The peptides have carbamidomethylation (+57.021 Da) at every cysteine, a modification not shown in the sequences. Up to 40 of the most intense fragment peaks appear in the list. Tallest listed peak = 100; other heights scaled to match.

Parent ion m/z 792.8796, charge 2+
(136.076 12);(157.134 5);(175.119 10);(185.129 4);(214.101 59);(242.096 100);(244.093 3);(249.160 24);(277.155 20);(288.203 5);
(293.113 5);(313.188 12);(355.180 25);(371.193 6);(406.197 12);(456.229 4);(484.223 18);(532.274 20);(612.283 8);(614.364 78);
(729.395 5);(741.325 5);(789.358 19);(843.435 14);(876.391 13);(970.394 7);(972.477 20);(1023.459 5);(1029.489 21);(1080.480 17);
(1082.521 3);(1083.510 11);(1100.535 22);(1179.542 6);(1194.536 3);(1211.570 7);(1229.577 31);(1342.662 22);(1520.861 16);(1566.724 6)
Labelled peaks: {"y5": 532.274, "y7 +PC": 789.358, "y8 +S": 876.391, "y9 +F": 1023.459, "y10 +G": 1080.480, "y11 +V": 1179.542, "b2 +LY": 277.155, "b3 +E": 406.197, "a2": 249.160, "Imm-Y": 136.076}
Best hit: LYEVGFSPCPSNSK
Chance of being right: 0.99
Mass error: +9.9 ppm | Explained intensity: 22% | Bonds covered: 7 of 13 | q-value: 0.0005 | Protein: Glycylpeptide N-tetradecanoyltransferase (SMACR_07452, A0A8S8ZCQ8) | Neutral mass: 1583.745 Da

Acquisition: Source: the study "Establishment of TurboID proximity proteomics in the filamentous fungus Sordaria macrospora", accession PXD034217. The sample material stems from Sordaria macrospora. Experimental condition: material: mycelium; medium: Sordaria Westergaard's medium with 50 nM biotin and 40 mg/L arginine; time: 4 days growth; treatment: biotin boost 10 µM, 30 min; extract: biotin affinity purification (Strep-Tactin). For digestion, trypsin was used. What were the spectra measured on? Q Exactive HF. Fragments with a clear isotope pattern were recalculated as singly charged ions.